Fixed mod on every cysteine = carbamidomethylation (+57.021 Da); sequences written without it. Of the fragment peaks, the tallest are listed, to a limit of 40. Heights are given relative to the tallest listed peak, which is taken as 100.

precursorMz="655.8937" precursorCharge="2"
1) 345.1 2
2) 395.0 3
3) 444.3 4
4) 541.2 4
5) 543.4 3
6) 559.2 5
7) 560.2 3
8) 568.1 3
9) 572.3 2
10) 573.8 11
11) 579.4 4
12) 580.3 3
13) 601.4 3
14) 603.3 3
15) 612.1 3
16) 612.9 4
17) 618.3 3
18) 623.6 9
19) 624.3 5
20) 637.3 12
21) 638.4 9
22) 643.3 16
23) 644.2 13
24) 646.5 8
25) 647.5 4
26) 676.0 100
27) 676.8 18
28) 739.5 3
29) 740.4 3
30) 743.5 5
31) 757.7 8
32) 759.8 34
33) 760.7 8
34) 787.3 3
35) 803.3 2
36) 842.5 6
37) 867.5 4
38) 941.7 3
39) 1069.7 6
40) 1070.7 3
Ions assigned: y3 345.1; y4 444.3; y5 543.4; y7 743.5; y8 842.5; y9 941.7; y10 1069.7; b8 867.5; a7 740.4; y10 M+1 1070.7
Hits:
1. LQQVVEAVVLGR, 0.90
Precursor error: +0.8 ppm
Explained intensity: 11%
Bond coverage: 7 of 11
Neutral mass: 1309.773 Da
Order not shown by the fragments: L1-Q2, E6-A7, L10-R12

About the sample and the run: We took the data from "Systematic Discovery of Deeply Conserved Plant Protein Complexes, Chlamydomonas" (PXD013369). Sample from Chlamydomonas reinhardtii. The proteins underwent trypsin digestion. Fragments were measured at unit resolution, so match them within 0.5 m/z.